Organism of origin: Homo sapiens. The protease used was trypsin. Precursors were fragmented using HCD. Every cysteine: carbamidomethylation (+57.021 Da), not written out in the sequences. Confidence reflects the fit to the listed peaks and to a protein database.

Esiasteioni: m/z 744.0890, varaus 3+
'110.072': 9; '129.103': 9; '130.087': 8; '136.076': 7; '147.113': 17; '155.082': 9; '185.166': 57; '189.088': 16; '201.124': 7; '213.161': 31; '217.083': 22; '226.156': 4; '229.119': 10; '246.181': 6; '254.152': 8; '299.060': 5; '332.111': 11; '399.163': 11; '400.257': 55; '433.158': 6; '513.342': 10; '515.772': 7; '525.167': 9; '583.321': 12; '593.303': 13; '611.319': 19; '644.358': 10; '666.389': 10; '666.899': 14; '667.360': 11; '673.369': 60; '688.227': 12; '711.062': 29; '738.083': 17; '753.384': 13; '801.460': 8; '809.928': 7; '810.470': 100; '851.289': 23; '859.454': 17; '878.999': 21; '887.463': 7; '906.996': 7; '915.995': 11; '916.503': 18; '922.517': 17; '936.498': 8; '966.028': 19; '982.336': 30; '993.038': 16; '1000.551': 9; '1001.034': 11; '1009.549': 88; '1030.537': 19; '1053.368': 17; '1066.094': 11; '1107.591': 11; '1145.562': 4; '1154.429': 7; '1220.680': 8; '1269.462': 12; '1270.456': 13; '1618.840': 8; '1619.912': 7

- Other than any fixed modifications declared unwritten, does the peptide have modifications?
  No, none to report.

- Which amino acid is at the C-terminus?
  Lysine (K)

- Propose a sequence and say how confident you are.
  {"VLSSSHPWGPRTLGLELPGVK": "99%"}

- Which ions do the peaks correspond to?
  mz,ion
810.470,y15²⁺
1009.549,y19²⁺
673.369,y19³⁺
185.166,a2
400.257,y4
213.161,b2
711.062,y20³⁺
878.999,y16²⁺
966.028,y18²⁺
611.319,b6
916.503,b17²⁺ iso1
859.454,b16²⁺
147.113,y1
922.517,y17²⁺
738.083,precursor-H2O³⁺
993.038,b19²⁺
593.303,b6-H2O
583.321,a6
1001.034,y19-NH3²⁺
915.995,b17²⁺
1066.094,y20²⁺
399.163,internal-SSSH
644.358,y18³⁺
513.342,y5
1000.551,y19-H2O²⁺
110.072,imm H
155.082,internal-GP
129.103,y1-H2O
254.152,internal-PGV
801.460,y15-H2O²⁺
130.087,y1-NH3
201.124,internal-LS
906.996,b17-H2O²⁺
246.181,y2